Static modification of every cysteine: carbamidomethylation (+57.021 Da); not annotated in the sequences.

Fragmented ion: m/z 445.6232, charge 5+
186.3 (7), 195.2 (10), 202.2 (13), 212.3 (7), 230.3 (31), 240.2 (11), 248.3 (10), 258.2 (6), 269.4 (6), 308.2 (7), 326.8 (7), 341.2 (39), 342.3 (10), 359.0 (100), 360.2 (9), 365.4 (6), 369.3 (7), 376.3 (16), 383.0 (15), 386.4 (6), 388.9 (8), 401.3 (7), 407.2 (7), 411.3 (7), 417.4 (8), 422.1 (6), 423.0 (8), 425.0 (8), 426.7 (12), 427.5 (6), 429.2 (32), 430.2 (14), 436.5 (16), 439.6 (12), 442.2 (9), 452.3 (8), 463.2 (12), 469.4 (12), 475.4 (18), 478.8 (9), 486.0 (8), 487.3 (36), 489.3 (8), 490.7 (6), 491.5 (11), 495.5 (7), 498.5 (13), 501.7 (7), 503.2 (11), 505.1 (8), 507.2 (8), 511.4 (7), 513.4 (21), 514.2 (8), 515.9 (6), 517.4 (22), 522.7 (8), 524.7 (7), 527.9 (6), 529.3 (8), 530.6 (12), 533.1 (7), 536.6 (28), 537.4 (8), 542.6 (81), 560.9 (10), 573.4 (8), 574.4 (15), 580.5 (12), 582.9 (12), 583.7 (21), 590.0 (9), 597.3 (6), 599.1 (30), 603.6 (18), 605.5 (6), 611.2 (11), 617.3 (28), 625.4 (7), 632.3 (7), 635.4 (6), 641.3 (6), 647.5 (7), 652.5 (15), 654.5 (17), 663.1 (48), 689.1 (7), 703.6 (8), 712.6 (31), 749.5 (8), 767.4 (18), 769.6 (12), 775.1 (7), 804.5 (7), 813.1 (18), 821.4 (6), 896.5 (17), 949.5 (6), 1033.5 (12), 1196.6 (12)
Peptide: TQEQISNVKYHEDFEKTK
Probability: 0.99
Other contenders: n/a
Modified residues: none; Cleavages seen: 14 of 17; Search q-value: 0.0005; Protein match: Nebulette isoform X10 (NEBL, A0ABM5GNG1); Position in protein: 113-130
Assigned peaks:
* 202.2 = a2
* 230.3 = b2
* 248.3 = y2
* 326.8 = y5 2+
* 341.2 = b3-H2O
* 359.0 = b3
* 360.2 = b3 isotope
* 376.3 = y3
* 487.3 = b4
* 517.4 = y8 2+
* 542.6 = y13 3+
* 590.0 = y9-H2O 2+
* 599.1 = y9 2+
* 635.4 = y5-NH3
* 652.5 = y5
* 663.1 = y10 2+
* 712.6 = y11 2+
* 749.5 = y6-H2O
* 767.4 = y6
* 769.6 = y12 2+
* 813.1 = y13 2+
* 896.5 = y7
* 1033.5 = y8
* 1196.6 = y9

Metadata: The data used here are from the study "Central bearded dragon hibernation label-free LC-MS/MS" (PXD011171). Species sampled: Pogona vitticeps. Proteins were subjected to digestion with trypsin. What were the spectra measured on? Orbitrap Fusion Lumos. Fragments were measured at unit resolution, so match them within 0.5 m/z.